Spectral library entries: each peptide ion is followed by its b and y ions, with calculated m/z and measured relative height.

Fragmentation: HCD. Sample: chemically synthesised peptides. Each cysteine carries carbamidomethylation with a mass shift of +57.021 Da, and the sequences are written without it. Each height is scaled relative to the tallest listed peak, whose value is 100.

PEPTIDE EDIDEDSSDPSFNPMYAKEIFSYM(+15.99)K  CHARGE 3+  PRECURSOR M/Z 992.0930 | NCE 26
1. 147.113; 7 <y1>
2. 245.077; 45 <b2>
3. 358.161; 8 <b3>
4. 473.188; 15 <b4>
5. 544.244; 7 <y4>
6. 602.230; 7 <b5>
7. 691.312; 6 <y5>
8. 717.257; 6 <b6>
9. 762.367; 9 <y12++>
10. 804.289; 4 <b7>
11. 892.923; 7 <y14++>
12. 933.439; 5 <y7>
13. 936.439; 5 <y15++>
14. 984.965; 100 <y16++>
15. 1042.479; 13 <y17++>
16. 1061.534; 4 <y8>
17. 1085.995; 17 <y18++>
18. 1129.511; 22 <y19++>
19. 1132.571; 12 <y9>
20. 1187.024; 23 <y20++>
21. 1251.546; 15 <y21++>
22. 1309.059; 20 <y22++>
23. 1365.601; 5 <y23++>
24. 1523.727; 12 <y12>

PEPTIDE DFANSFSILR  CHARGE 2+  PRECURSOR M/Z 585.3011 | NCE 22
1. 175.119; 11 <y1>
2. 263.103; 97 <b2>
3. 288.203; 14 <y2>
4. 334.140; 39 <b3>
5. 401.287; 8 <y3>
6. 418.735; 3 <y7++>
7. 448.183; 14 <b4>
8. 454.253; 14 <y8++>
9. 488.319; 33 <y4>
10. 527.788; 5 <y9++>
11. 535.215; 15 <b5>
12. 635.388; 41 <y5>
13. 682.283; 4 <b6>
14. 722.420; 53 <y6>
15. 769.315; 2 <b7>
16. 836.462; 83 <y7>
17. 882.399; 2 <b8>
18. 907.500; 100 <y8>
19. 995.483; 2 <b9>

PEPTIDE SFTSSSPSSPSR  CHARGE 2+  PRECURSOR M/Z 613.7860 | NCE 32
1. 175.119; 3 <y1>
2. 235.108; 46 <b2>
3. 262.151; 1 <y2>
4. 315.664; 12 <y6++>
5. 336.155; 16 <b3>
6. 359.204; 12 <y3>
7. 402.696; 1 <y8++>
8. 423.187; 2 <b4>
9. 446.236; 5 <y4>
10. 496.736; 1 <y10++>
11. 510.219; 1 <b5>
12. 533.268; 7 <y5>
13. 570.270; 1 <y11++>
14. 597.251; 1 <b6>
15. 630.321; 100 <y6>
16. 717.353; 42 <y7>
17. 804.385; 43 <y8>
18. 891.417; 46 <y9>
19. 992.464; 47 <y10>

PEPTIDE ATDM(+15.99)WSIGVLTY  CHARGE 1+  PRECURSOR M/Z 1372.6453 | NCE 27
1. 288.119; 12 <b3>
2. 435.154; 40 <b4>
3. 621.234; 70 <b5>
4. 665.387; 19 <y6>
5. 708.266; 52 <b6>
6. 752.419; 12 <y7>
7. 821.350; 65 <b7>
8. 878.371; 70 <b8>
9. 977.440; 100 <b9>
10. 1090.524; 41 <b10>
11. 1191.571; 27 <b11>

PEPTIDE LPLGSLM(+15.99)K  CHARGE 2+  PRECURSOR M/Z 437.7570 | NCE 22
1. 147.113; 5 <y1>
2. 211.144; 15 <b2>
3. 324.228; 4 <b3>
4. 332.689; 5 <y6++>
5. 381.215; 100 <y7++>
6. 407.232; 1 <y3>
7. 494.264; 3 <y4>
8. 551.286; 11 <y5>
9. 664.370; 19 <y6>
10. 761.423; 15 <y7>

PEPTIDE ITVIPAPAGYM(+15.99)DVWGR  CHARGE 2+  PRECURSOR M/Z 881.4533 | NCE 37
1. 175.119; 55 <y1>
2. 215.139; 89 <b2>
3. 232.140; 38 <y2>
4. 314.207; 58 <b3>
5. 418.220; 24 <y3>
6. 517.288; 100 <y4>
7. 584.266; 84 <y10++>
8. 632.315; 35 <y5>
9. 999.435; 43 <y8>
10. 1070.472; 30 <y9>
11. 1167.525; 53 <y10>
12. 1335.615; 90 <y12>

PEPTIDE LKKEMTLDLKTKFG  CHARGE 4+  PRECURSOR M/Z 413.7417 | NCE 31
1. 223.108; 18 <y2>
2. 242.186; 19 <b2>
3. 290.676; 15 <y5++>
4. 347.218; 100 <y6++>
5. 351.203; 13 <y3>
6. 452.250; 48 <y4>
7. 461.274; 5 <y8++>
8. 470.927; 5 <y12+++>
9. 480.265; 30 <b8++>
10. 499.324; 5 <b4>
11. 511.798; 10 <y9++>
12. 513.625; 20 <y13+++>
13. 580.345; 38 <y5>
14. 630.364; 7 <b5>
15. 731.412; 8 <b6>
16. 808.456; 9 <y7>
17. 959.523; 6 <b8>

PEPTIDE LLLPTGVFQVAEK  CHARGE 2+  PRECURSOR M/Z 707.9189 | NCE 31
1. 147.113; 10 <y1>
2. 227.175; 100 <b2>
3. 276.155; 3 <y2>
4. 340.259; 10 <b3>
5. 347.193; 4 <y3>
6. 446.261; 5 <y4>
7. 489.766; 3 <y9++>
8. 538.293; 89 <y10++>
9. 574.320; 3 <y5>
10. 594.835; 27 <y11++>
11. 721.388; 17 <y6>
12. 820.456; 3 <y7>
13. 877.478; 18 <y8>
14. 978.525; 17 <y9>
15. 1075.578; 78 <y10>
16. 1188.662; 8 <y11>